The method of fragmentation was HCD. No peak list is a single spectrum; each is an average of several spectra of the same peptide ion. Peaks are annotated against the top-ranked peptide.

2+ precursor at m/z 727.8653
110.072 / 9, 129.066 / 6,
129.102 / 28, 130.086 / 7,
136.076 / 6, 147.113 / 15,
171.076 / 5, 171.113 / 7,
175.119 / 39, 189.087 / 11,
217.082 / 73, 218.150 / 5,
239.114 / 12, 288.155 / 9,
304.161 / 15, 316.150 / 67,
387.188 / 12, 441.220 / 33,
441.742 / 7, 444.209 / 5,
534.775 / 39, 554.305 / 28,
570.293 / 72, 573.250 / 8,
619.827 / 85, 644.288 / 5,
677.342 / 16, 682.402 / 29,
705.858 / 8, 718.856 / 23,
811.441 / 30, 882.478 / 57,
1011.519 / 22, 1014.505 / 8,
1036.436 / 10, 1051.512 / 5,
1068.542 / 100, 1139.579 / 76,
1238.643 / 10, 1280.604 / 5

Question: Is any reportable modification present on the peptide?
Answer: Modifications to report: none.

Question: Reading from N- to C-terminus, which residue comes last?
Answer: It is arginine (R).

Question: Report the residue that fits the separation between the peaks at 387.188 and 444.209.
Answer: A difference of 57.021 is observed; it matches glycine (G), residue mass 57.021.

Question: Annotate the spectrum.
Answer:
110.072 → immonium H
129.066 → AG internal
171.113 → VA internal
175.119 → y1
189.087 → a2
217.082 → b2
288.155 → a3
304.161 → y2
316.150 → b3
387.188 → b4
441.220 → y3
441.742 → y7++
444.209 → b5
534.775 → y9++
554.305 → y4
570.293 → y10++
573.250 → b6
619.827 → y11++
644.288 → b7
677.342 → y12++
682.402 → y5
718.856 → parent-H2O++
811.441 → y6
882.478 → y7
1011.519 → y8
1014.505 → b10
1051.512 → y9-NH3
1068.542 → y9
1139.579 → y10
1238.643 → y11
1280.604 → b12

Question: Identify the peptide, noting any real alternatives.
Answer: TDVAGEAEKLHER (0.99)

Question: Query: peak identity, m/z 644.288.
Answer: m/z 644.288 is identified as b7, representing the first 7 residues (TDVAGEA), charge 1+.